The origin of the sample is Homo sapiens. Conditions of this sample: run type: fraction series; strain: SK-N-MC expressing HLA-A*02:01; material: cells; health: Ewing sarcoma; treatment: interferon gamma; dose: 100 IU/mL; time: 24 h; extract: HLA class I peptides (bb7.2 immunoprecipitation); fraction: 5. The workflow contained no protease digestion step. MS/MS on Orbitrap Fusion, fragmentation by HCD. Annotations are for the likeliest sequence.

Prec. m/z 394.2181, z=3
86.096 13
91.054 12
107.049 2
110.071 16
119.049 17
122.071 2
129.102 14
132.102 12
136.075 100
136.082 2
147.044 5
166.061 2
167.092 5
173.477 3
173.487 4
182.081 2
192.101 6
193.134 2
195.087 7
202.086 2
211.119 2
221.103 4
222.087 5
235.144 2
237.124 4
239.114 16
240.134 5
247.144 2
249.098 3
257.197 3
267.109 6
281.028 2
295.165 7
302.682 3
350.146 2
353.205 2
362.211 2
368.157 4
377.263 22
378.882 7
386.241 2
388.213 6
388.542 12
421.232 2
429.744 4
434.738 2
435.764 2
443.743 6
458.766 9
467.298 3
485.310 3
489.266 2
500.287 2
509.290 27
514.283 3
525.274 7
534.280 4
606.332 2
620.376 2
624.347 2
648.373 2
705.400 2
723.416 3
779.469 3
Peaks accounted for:
86.096	imm(L/I)
110.071	imm(H)
132.102	y1
136.075	imm(Y)
211.119	internal TH-CO
221.103	internal TH-H2O
237.124	a2
239.114	internal TH
249.098	internal HE-H2O
257.197	internal KK
267.109	internal HE
295.165	y2
350.146	internal THE-H2O
368.157	internal THE
386.241	internal EKK
388.213	precursor-H2O^3+
388.542	precursor-NH3^3+
434.738	b7-H2O^2+
443.743	b7^2+
458.766	y7^2+
485.310	internal EKKV
500.287	y8-H2O^2+
509.290	y8^2+
525.274	b8^2+
779.469	y6
Proposed sequence: YTHEKKVYL
Estimated confidence: near certain, 99%
Modifications: none; Molecular formula: C56H85N13O15; Error: +3.1 ppm; Bond coverage: 5 of 8; Observed mass: 1179.632 Da